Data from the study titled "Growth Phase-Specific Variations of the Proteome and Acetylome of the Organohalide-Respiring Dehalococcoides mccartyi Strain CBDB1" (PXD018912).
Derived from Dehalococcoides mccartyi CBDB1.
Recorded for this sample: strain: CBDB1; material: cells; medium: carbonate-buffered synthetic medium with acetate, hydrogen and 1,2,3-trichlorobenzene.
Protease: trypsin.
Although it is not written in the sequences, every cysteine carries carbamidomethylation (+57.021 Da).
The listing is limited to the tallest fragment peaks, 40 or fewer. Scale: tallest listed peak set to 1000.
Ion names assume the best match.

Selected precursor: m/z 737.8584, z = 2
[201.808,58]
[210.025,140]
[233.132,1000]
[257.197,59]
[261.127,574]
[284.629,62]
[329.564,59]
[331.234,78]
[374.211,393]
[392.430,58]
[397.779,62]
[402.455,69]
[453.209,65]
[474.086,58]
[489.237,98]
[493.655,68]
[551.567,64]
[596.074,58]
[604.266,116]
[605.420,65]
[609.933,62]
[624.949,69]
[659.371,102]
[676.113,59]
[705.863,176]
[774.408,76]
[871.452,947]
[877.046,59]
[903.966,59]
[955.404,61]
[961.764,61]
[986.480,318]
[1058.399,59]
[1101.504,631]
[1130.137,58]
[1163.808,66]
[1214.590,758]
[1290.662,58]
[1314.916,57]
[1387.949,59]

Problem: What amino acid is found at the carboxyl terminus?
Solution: The residue is lysine (K).

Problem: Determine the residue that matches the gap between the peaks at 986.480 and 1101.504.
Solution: Spacing 115.024 -> aspartate (D), residue mass 115.027.

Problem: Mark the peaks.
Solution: y3 at 331.23, y7 at 659.37, y9 at 871.45, y10 at 986.48, y11 at 1101.50, y12 at 1214.59, b2 at 261.13, b3 at 374.21, b4 at 489.24, b5 at 604.27, a2 at 233.13, precursor-CH4SO 2+ at 705.86

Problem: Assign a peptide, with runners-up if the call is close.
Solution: M[+15.9949]ILDDPDAGAEALK
Confidence in the match: secure, 99%

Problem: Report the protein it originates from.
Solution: ACT domain protein (cbdbA985, A0A916KML6), residues 47 to 60.

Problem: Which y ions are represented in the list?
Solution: y3, y7, y9, y10, y11 and y12.